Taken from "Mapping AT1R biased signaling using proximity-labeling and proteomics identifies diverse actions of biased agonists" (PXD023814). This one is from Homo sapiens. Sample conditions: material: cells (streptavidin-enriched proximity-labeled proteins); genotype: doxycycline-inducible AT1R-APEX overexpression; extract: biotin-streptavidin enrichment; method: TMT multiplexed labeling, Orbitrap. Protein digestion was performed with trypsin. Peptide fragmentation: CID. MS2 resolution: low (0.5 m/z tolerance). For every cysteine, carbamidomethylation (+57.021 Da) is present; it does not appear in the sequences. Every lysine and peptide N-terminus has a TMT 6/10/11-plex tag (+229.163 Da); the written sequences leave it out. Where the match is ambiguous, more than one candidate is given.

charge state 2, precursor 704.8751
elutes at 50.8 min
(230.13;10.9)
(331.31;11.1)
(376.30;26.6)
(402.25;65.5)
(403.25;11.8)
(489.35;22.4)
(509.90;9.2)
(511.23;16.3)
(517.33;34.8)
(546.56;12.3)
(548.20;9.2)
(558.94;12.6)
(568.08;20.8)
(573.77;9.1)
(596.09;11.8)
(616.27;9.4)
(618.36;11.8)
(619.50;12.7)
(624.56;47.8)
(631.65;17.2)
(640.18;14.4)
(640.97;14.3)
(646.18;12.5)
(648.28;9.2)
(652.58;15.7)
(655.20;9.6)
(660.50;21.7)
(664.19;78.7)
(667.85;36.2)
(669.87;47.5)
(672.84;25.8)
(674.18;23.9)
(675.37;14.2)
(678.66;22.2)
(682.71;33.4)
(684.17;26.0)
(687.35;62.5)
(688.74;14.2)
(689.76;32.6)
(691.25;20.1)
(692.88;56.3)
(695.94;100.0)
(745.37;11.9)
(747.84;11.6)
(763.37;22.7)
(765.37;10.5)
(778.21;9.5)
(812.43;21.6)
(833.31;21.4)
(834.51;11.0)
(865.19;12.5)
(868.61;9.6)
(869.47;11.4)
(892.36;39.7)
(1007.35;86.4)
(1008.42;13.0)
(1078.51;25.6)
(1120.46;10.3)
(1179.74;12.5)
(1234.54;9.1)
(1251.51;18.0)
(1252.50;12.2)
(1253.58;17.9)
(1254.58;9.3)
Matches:
  TWFVEDINR 99%
Formula: C62[13C]4H98N15[15N]O18
Calculated monoisotopic mass: 1407.7350 Da
Mass error: +0.5 ppm
Intensity explained: 37%
Bonds covered: 7 of 8
Source protein: Phosphatidylinositol 3-kinase regulatory subunit gamma (PIK3R3, Q92569)
Measured neutral mass: 1407.736 Da
Order taken from the database: E5-D6
Fragment ions: 402.25 y3 +INR | 646.18 y5 +ED | 892.36 y7 +FV | 1078.51 y8 +W | 331.31 b1 +T | 664.19 b3 +WF | 763.37 b4 +V | 1007.35 b6 +ED | 1120.46 b7 +I | 1234.54 b8 +N | 489.35 a2 | 517.33 y4 or b2 | 745.37 y6 or b4-H2O | 695.94 parent-H2O++ | 403.25 y3 isotope | 1008.42 b6 isotope